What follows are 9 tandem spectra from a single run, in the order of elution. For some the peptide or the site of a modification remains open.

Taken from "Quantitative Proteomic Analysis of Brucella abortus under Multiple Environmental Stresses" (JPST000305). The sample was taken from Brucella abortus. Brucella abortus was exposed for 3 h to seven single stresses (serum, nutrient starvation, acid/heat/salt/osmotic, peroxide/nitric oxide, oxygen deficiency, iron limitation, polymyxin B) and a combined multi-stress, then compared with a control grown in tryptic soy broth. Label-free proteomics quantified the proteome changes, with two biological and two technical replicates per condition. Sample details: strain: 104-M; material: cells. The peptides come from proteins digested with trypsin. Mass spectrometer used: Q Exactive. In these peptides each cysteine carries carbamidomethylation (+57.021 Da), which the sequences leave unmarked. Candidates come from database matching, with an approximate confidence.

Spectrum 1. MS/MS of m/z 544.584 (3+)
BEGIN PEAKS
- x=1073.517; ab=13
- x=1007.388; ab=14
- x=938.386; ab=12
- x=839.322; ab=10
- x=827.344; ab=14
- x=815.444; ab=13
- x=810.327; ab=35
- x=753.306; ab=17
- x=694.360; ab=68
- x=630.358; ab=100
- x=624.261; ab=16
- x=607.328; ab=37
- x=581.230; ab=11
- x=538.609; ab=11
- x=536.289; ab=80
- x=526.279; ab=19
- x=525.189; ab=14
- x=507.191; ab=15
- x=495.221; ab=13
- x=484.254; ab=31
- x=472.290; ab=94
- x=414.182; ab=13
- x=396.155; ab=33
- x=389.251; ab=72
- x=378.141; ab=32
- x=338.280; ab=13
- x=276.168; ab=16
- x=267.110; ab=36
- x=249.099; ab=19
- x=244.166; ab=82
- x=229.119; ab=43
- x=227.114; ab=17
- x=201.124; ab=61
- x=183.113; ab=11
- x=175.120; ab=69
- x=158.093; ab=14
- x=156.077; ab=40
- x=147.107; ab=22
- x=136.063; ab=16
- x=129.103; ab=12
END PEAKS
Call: VEEHEEGQSAM[Oxidation]LTR
Estimated confidence: 99%
Could also be: none
Matched intensity: 70%
From protein: Small ribosomal subunit protein bS6 (rpsF, Q57ER2)
Species: Brucella abortus
Fragment matches: [(175.12, "y1"), (276.17, "y2"), (389.25, "y3"), (536.29, "y4"), (607.33, "y5"), (694.36, "y6"), (229.12, "b2"), (495.22, "b4"), (624.26, "b5"), (753.31, "b6"), (810.33, "b7"), (938.39, "b8"), (158.09, "y1-NH3"), (472.29, "y4-CH4SO"), (630.36, "y6-CH4SO"), (815.44, "y8-CH4SO"), (201.12, "a2"), (249.10, "internal EH-H2O"), (267.11, "internal EH"), (378.14, "internal EEH-H2O"), (396.16, "internal EEH")]

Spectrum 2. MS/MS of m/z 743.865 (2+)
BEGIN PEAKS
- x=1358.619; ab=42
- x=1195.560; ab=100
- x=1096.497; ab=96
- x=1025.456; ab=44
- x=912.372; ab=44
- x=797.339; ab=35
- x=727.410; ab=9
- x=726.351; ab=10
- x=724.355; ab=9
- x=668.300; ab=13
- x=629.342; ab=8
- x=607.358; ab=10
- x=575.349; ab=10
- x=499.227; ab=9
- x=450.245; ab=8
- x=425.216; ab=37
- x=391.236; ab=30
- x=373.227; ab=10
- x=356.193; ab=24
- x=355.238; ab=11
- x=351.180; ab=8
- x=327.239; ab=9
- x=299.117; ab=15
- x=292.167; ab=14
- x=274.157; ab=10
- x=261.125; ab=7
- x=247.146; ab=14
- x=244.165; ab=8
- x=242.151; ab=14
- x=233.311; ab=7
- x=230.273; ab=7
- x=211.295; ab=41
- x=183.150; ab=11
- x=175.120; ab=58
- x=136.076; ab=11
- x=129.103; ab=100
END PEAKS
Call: KYVAIDEQDSYR
Estimated confidence: 99%
Could also be: none
Matched intensity: 62%
From protein: C-type lysozyme inhibitor domain-containing protein (BruAb1_0102, Q57FR6)
Species: Brucella abortus
Fragment matches: [(175.12, "y1"), (425.22, "y3"), (668.30, "y5"), (797.34, "y6"), (912.37, "y7"), (1025.46, "y8"), (1096.50, "y9"), (1195.56, "y10"), (1358.62, "y11"), (292.17, "b2"), (391.24, "b3"), (575.35, "b5"), (274.16, "b2-H2O"), (373.23, "b3-H2O"), (136.08, "Imm-Y")]

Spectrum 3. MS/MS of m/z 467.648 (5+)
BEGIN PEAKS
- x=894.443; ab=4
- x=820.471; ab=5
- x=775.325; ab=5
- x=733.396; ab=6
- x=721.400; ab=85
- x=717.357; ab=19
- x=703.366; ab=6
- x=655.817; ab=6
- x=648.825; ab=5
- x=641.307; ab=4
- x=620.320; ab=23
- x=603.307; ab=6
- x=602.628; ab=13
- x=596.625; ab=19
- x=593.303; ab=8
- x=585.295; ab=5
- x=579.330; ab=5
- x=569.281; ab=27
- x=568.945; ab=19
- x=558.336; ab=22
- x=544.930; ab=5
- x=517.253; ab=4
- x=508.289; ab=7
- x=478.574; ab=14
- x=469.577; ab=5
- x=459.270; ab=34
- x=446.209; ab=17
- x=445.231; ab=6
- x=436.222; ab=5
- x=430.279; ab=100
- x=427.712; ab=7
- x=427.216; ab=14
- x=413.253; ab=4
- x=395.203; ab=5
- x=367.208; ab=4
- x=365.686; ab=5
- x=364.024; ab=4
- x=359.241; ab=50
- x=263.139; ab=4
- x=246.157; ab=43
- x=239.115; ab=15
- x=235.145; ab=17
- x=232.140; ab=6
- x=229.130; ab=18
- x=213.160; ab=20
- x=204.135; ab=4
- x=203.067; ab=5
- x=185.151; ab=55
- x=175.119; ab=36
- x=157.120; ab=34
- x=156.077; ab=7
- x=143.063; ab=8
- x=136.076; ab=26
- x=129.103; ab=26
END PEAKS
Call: GVTHIALTHGHGDHVGDTVAIAR
Estimated confidence: 99%
Could also be: none
Matched intensity: 45%
From protein: UPF0173 metal-dependent hydrolase BruAb2_0628 (BruAb2_0628, Q577Z5)
Species: Brucella abortus
Fragment matches: [(175.12, "y1"), (246.16, "y2"), (359.24, "y3"), (430.28, "y4"), (395.20, "b4"), (508.29, "b5"), (579.33, "b6"), (648.83, "b13++"), (717.36, "b14++"), (478.57, "b14+++"), (568.95, "b17+++"), (602.63, "b18+++"), (229.13, "y2-NH3"), (413.25, "y4-NH3"), (129.10, "a2"), (367.21, "a4"), (239.12, "internal TH"), (569.28, "b17+++ isotope")]

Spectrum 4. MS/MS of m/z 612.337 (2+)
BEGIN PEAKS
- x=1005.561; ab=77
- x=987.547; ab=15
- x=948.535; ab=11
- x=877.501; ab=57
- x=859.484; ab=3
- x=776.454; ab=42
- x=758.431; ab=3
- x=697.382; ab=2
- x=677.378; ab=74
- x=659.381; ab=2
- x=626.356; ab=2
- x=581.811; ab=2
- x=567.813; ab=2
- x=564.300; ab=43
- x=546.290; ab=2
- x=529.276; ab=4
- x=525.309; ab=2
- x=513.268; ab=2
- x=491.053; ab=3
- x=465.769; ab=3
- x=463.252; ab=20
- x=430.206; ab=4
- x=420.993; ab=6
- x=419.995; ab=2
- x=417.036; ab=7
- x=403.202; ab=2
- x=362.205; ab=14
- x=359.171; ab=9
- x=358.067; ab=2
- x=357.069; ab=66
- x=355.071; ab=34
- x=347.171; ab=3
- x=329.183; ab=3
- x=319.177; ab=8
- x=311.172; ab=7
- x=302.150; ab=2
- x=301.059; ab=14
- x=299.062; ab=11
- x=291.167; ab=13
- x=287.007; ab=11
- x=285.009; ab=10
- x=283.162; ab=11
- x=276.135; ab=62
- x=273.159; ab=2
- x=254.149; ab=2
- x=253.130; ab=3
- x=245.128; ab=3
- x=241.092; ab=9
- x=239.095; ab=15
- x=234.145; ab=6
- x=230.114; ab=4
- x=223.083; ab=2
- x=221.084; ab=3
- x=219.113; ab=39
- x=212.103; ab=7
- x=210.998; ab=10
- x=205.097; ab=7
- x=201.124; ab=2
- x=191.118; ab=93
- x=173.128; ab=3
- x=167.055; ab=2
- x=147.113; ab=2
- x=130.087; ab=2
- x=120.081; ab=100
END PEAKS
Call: AFGATVITTAGSK
Estimated confidence: 99%
Could also be: none
Matched intensity: 74%
From protein: Alcohol dehydrogenase, zinc-containing (BruAb1_1723, Q57BE2)
Species: Brucella abortus
Fragment matches: [(147.11, "y1"), (234.15, "y2"), (291.17, "y3"), (362.21, "y4"), (463.25, "y5"), (564.30, "y6"), (677.38, "y7"), (776.45, "y8"), (877.50, "y9"), (948.54, "y10"), (1005.56, "y11"), (219.11, "b2"), (276.14, "b3"), (347.17, "b4"), (130.09, "y1-NH3"), (273.16, "y3-H2O"), (546.29, "y6-H2O"), (859.48, "y9-H2O"), (465.77, "y10-H2O++"), (987.55, "y11-H2O"), (567.81, "y12-H2O++"), (430.21, "b5-H2O"), (529.28, "b6-H2O"), (191.12, "a2"), (319.18, "a4"), (173.13, "internal TV-CO"), (201.12, "internal TV"), (205.10, "internal FG"), (212.10, "internal GAT-H2O"), (230.11, "internal GAT"), (329.18, "internal GATV"), (120.08, "Imm-F")]

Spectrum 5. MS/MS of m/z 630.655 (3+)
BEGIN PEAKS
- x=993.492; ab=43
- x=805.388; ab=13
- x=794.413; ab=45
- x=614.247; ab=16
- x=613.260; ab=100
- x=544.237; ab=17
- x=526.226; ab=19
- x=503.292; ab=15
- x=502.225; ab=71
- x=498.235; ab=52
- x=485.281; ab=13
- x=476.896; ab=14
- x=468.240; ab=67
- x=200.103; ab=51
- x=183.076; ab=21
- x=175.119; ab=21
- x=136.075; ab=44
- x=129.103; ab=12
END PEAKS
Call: AQAQVAQAEAQYQQSIR
Estimated confidence: 90%
Could also be: none
Matched intensity: 33%
From protein: HlyD family secretion protein (BruAb1_0317, Q57F67)
Species: Brucella abortus
Fragment matches: [(175.12, "y1"), (503.29, "y4"), (794.41, "y6"), (200.10, "b2"), (485.28, "y4-H2O"), (183.08, "b2-NH3"), (136.08, "Imm-Y")]

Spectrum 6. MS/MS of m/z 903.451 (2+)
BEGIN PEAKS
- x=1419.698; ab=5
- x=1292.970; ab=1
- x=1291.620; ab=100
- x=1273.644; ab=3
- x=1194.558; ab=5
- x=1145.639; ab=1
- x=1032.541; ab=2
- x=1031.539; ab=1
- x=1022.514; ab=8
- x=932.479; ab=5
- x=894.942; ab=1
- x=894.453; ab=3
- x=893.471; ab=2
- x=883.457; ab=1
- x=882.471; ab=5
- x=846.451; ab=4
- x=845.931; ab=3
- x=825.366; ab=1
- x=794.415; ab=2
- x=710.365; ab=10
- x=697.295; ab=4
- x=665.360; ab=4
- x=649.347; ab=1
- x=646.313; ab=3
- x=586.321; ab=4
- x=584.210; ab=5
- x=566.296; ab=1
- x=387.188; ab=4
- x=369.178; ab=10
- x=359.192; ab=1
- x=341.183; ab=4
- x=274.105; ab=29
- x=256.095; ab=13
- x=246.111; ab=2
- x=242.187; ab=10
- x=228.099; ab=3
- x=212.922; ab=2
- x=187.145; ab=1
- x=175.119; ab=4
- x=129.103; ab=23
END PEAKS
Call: DGTLKPGDEVEVYVER
Estimated confidence: 99%
Could also be: none
Matched intensity: 75%
From protein: 30S ribosomal protein S1 (rpsA, Q57FY6)
Species: Brucella abortus
Fragment matches: [(175.12, "y1"), (566.30, "y4"), (665.36, "y5"), (794.42, "y6"), (893.47, "y7"), (1022.51, "y8"), (1194.56, "y10"), (1291.62, "y11"), (646.31, "y11++"), (1419.70, "y12"), (710.37, "y12++"), (845.93, "y15++"), (274.11, "b3"), (387.19, "b4"), (256.10, "b3-H2O"), (369.18, "b4-H2O"), (246.11, "a3"), (359.19, "a4"), (894.45, "precursor-H2O++"), (894.94, "precursor-NH3++"), (242.19, "internal LK")]

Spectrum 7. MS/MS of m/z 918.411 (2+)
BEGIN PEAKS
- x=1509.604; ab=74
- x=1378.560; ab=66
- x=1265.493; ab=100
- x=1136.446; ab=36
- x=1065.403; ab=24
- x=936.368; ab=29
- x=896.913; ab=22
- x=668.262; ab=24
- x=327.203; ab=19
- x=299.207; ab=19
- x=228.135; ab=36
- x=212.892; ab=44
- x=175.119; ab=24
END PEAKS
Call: GVAVMIEAEHMCMAMR
Estimated confidence: 99%
Could also be: none
Matched intensity: 87%
From protein: GTP cyclohydrolase 1 (folE, Q57D61)
Species: Brucella abortus
Fragment matches: [(175.12, "y1"), (668.26, "y5"), (936.37, "y7"), (1065.40, "y8"), (1136.45, "y9"), (1265.49, "y10"), (1378.56, "y11"), (1509.60, "y12"), (228.14, "b3"), (327.20, "b4"), (299.21, "a4")]

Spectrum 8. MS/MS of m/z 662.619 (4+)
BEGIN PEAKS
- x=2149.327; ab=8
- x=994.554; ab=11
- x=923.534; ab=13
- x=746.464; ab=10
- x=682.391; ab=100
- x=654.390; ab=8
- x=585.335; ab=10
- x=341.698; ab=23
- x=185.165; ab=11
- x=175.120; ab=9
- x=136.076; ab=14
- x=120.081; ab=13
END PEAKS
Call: VIAAVEAAGYTAPTPIQAGAIPPALER
Estimated confidence: 60%
Could also be: none
Fragment matches: [(175.12, "y1"), (585.34, "y5"), (682.39, "y6"), (341.70, "y6++"), (923.53, "y9"), (654.39, "b7"), (185.17, "a2"), (136.08, "Imm-Y")]

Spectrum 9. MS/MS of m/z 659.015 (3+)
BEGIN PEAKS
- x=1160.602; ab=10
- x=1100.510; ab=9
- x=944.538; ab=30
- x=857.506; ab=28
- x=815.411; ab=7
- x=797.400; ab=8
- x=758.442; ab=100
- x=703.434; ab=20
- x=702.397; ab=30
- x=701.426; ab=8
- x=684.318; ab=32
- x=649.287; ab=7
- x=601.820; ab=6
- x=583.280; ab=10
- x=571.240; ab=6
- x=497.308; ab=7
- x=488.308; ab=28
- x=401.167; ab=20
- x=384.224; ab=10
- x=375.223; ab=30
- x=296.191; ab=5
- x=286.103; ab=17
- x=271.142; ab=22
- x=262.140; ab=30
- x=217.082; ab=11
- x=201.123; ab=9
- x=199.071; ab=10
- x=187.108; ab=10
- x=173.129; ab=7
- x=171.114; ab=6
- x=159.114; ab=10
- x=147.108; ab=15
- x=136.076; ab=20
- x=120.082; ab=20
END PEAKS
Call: IGDDLTSISESVGNVLIDK
Estimated confidence: 99%
Could also be: none
Matched intensity: 73%
From protein: Kinesin (BruAb1_1029, Q57DA5)
Species: Brucella abortus
Fragment matches: [(262.14, "y2"), (375.22, "y3"), (488.31, "y4"), (701.43, "y6"), (758.44, "y7"), (857.51, "y8"), (944.54, "y9"), (1160.60, "y11"), (171.11, "b2"), (401.17, "b4"), (815.41, "b8"), (684.32, "b7-H2O"), (797.40, "b8-H2O"), (1100.51, "b11-H2O"), (159.11, "internal SV-CO"), (173.13, "internal SI-CO"), (187.11, "internal SV"), (199.07, "internal SE-H2O"), (201.12, "internal SI"), (217.08, "internal SE"), (271.14, "internal VGN"), (384.22, "internal GNVL")]